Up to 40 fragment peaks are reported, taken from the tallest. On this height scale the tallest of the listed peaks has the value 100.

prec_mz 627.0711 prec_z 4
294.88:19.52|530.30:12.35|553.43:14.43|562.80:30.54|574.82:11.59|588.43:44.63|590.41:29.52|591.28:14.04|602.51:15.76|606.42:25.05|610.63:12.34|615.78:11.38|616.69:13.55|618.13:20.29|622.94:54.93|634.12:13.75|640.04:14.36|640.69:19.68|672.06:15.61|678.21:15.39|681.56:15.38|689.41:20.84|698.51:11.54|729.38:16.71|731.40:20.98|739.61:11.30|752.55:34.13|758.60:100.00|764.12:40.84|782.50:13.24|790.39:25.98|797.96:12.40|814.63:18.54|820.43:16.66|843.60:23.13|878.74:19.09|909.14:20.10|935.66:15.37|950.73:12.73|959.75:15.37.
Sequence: HLEKQIEEHGRQTVMTPQSTR
Est. probability: 99%
Monoisotopic mass: 2504.2554 Da
Mass error: -0.0 ppm
Explained intensity: 48%
Cleavages seen: 9 of 20
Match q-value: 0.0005
From protein: G protein-regulated inducer of neurite outgrowth 1 (GPRIN1, A0ABM5FKX7)
Protein's organism: Pogona vitticeps
Measured neutral mass: 2504.255 Da
Order not fixed by the main ion series: E3-Q5, I6-E7, E8-H9, G10-R11, Q12-V14, P17-R21
Matched peaks: {"y5++": 294.88, "b14+++": 562.80, "y10++": 574.82, "y5": 588.43, "prec-H2O++++": 622.94, "y12++": 681.56, "y6": 689.41, "b6-H2O": 731.40, "y19+++": 752.55, "y20+++": 790.39, "y14++": 814.63, "y7": 820.43, "b14++": 843.60, "b7 or y15++": 878.74, "b15++": 909.14, "y16++": 935.66, "b16-H2O++": 950.73, "b16++": 959.75}

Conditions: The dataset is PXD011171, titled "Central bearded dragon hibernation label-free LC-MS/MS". The sample was obtained from Pogona vitticeps. Proteins were digested with trypsin. What were the spectra measured on? Orbitrap Fusion Lumos. Fragment m/z values are accurate only to about 0.5.